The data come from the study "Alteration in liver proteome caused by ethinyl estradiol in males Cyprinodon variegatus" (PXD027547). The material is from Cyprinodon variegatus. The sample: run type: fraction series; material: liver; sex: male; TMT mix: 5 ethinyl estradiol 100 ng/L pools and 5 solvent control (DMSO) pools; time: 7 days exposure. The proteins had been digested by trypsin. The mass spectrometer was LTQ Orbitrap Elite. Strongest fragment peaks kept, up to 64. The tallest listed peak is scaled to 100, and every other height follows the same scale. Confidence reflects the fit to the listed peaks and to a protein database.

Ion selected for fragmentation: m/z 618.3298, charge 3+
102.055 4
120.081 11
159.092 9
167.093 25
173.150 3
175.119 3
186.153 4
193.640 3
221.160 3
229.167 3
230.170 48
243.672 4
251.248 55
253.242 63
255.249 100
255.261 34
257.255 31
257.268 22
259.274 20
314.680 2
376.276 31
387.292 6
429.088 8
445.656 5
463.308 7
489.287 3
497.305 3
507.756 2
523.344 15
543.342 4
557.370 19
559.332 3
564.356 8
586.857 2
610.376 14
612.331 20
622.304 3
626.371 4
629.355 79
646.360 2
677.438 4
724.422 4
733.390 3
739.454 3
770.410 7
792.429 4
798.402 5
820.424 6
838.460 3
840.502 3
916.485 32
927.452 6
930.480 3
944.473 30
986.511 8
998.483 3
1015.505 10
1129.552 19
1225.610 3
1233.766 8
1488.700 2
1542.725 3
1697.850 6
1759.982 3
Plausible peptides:
* [+229.1629]-RQDWEANNSFK[+229.1629] [almost certain]
Calculated monoisotopic mass: 1851.9633 Da
Mass error: +2.3 ppm
Share of listed intensity explained: 41%
Bond coverage: 8 of 10
Fragment assignments: b3 629.36, cleaved tag 230.17, a5 916.49, y1 376.28, b5 944.47, p-H2O(3+) 612.33, b7 1129.55, y2 523.34, y3 610.38, F immonium 120.08, b6 1015.51, W immonium 159.09, b5-NH3 927.45, b4-NH3 798.40, y4 724.42, E immonium 102.06, b1(2+) 193.64, b8(2+) 622.30, y5 838.46, b6-NH3 998.48, b2-NH3 497.31